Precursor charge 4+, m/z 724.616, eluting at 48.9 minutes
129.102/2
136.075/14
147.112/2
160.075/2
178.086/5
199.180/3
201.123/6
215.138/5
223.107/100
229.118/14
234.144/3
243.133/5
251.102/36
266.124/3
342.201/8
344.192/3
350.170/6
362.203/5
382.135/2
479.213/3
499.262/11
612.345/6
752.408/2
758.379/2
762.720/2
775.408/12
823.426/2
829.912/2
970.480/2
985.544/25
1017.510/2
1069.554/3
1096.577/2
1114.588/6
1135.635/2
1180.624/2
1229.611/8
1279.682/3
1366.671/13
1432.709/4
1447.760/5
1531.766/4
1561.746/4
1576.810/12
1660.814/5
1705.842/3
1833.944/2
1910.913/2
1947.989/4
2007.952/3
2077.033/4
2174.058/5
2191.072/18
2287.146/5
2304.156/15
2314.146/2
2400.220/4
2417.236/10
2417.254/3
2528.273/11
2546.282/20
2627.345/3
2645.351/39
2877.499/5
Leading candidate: SYVELLNENKEPIHDEPIYIHQSK [50%]; SYVELLNENKEPIHDEPLYIHQSK [50%]
Leucine and isoleucine cannot be told apart here.
Precursor neutral mass: 2894.435 Da
Annotation, assuming the first: [(223.107, "a2"), (2645.351, "y22"), (251.102, "b2"), (985.544, "y8"), (2546.282, "y21"), (2191.072, "y18"), (2304.156, "y19"), (229.118, "VE internal"), (136.075, "imm(Y)"), (1366.671, "y11"), (775.408, "y6"), (1576.810, "y13"), (2528.273, "y21-18"), (499.262, "y4"), (1229.611, "y10"), (342.201, "VEL internal"), (350.170, "b3"), (612.345, "y5"), (201.123, "VE-28 internal"), (1114.588, "y9"), (2287.146, "y19-17"), (362.203, "y3"), (243.133, "EL internal"), (215.138, "EL-28 internal"), (2174.058, "y18-17"), (2077.033, "y17"), (2400.220, "y20-17"), (1947.989, "y16"), (2417.254, "y20"), (234.144, "y2"), (1705.842, "y14"), (266.124, "HQ internal"), (344.192, "y3-18"), (2627.345, "y22-18"), (479.213, "b4"), (2007.952, "b17"), (1833.944, "y15"), (129.102, "y1-18"), (1910.913, "b16"), (382.135, "HDE internal"), (147.112, "y1"), (758.379, "y6-17"), (752.408, "PIYIHQ internal"), (1096.577, "y9-18")]

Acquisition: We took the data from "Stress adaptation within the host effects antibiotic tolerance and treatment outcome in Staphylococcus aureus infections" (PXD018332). The sample originates from Staphylococcus aureus. The study asks how host-mediated stress (acidic pH, neutrophils, murine abscesses) and antibiotic treatment promote antibiotic-tolerant persisters in Staphylococcus aureus. Proteomics of insoluble protein fractions was used to link protein aggregation with dormancy and regrowth. Digested with trypsin. Instrument: Q Exactive.